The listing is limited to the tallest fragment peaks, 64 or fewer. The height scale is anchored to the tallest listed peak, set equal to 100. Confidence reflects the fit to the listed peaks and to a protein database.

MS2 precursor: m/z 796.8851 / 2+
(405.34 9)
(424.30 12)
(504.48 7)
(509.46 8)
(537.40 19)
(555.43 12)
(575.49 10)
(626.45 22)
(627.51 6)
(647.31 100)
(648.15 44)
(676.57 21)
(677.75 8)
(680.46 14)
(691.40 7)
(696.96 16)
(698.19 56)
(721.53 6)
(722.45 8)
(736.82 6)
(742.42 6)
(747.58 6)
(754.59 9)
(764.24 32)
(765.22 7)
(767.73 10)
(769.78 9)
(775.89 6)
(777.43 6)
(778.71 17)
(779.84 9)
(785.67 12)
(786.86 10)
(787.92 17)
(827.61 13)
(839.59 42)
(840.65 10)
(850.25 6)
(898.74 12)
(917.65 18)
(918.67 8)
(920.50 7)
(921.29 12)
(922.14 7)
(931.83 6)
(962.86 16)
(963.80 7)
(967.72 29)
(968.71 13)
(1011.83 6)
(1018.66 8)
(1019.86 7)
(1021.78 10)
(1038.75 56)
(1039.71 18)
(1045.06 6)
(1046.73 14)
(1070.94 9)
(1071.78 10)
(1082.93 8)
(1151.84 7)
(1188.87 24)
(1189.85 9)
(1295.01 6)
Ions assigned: 405.34 y3; 424.30 b4-H2O; 504.48 y4; 537.40 b5-H2O; 555.43 b5; 575.49 y5; 626.45 b6; 627.51 b6 M+1; 676.57 y6; 677.75 y6 M+1; 754.59 b7; 787.92 p-H2O++; 839.59 y7; 840.65 y7 M+1; 917.65 b8; 918.67 b8 M+1; 967.72 y8; 968.71 y8 M+1; 1018.66 b9; 1038.75 y9; 1039.71 y9 M+1; 1071.78 b10-H2O; 1151.84 y10; 1188.87 b11; 1189.85 b11 M+1
Possible identities:
1) [-17.0265]-QWGSIAQYTAVEEK: 99%
Formula: C72H105N17O24
Calculated mass: 1591.7518 Da
Explained intensity: 42%
Neutral mass: 1591.756 Da
Residues whose order the peaks leave open: Q1-S4, E12-K14

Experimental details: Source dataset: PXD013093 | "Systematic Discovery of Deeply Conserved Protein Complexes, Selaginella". organism=Selaginella moellendorffii. The sample: run type: fraction series; material: green tissue; extract: native protein extract, size exclusion chromatography; fraction: SEC fraction 26. Protein cleavage by trypsin. Spectra from Orbitrap Fusion Lumos. Fragment masses are of low resolution, good to about 0.5 m/z.